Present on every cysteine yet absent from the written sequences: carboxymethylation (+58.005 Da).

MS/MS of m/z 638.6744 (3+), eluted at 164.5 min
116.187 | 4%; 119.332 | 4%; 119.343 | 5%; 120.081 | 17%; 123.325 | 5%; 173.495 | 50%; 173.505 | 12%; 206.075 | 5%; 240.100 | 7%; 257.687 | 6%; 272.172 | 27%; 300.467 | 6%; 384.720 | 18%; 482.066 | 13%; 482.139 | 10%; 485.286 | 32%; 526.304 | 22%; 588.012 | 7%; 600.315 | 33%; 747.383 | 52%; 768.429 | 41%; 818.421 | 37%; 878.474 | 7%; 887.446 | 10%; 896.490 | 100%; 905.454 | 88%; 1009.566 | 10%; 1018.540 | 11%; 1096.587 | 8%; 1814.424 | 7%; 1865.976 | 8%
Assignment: [Formyl]-VRELLEQISAFDNVPR
Est. probability: 85%
Other possibilities: another sequence or form, probability 15%
Elemental formula: C84H136N24O27; Monoisotopic mass: 1913.0007 Da; Intensity explained: 76%; Bonds covered: 9 of 15; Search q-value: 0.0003; From protein: Cell growth-regulating nucleolar protein (LYAR, Q9NX58); Protein's organism: Homo sapiens
Interpreted peaks:
immonium F 120.081
y2 272.172
b6²⁺ 384.720
y4 485.286
b4 526.304
y5 600.315
y6 747.383
b6 768.429
y7 818.421
b7-H2O 878.474
y8-H2O 887.446
b7 896.490
y8 905.454
b8 1009.566
y9 1018.540

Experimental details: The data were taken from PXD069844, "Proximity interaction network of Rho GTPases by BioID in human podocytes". organism=Homo sapiens. The sample: material: immortalized podocytes, streptavidin pulldown; treatment: BioID bait Rac1; genotype: wild type. Cleaved with trypsin. Acquisition instrument: Orbitrap Fusion.